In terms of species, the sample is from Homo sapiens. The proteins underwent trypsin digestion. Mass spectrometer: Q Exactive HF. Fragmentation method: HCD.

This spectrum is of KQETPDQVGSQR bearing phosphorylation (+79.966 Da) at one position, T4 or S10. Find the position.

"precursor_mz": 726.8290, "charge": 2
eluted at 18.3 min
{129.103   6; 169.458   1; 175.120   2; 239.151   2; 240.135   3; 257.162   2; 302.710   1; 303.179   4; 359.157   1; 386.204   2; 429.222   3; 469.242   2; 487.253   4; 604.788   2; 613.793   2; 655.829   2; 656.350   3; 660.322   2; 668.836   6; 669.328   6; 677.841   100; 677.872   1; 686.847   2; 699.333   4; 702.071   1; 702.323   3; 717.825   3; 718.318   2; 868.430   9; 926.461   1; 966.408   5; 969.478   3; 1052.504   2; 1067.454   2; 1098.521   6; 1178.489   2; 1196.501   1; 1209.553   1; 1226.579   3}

S10 is the modified position, so the peptide reads KQETPDQVGS(+79.97)QR. Modification at S10 explains b_4+ at 487.253, b_6+ at 699.333 and y_8+ at 966.408; modification at T4 does not.

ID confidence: 0.99
Fragment ions: y_1+ 175.120, b_2-H2O+ 239.151, b_2-NH3+ 240.135, b_2+ 257.162, y_2+ 303.179, QET internal 359.157, b_3+ 386.204, y_4-H3PO4+ 429.222, b_4-H2O+ 469.242, b_4+ 487.253, y_11-H3PO4++ 613.793, y_6-H3PO4+ 656.350, p-H3PO4++ 677.841, b_6+ 699.333, p-H2O++ 717.825, p-NH3++ 718.318, y_8-H3PO4+ 868.430, b_8+ 926.461, y_8+ 966.408, y_9-H3PO4+ 969.478, b_10-H3PO4+ 1052.504, y_9+ 1067.454, y_10-H3PO4+ 1098.521, y_10-H2O+ 1178.489, y_10+ 1196.501, y_11-H3PO4+ 1226.579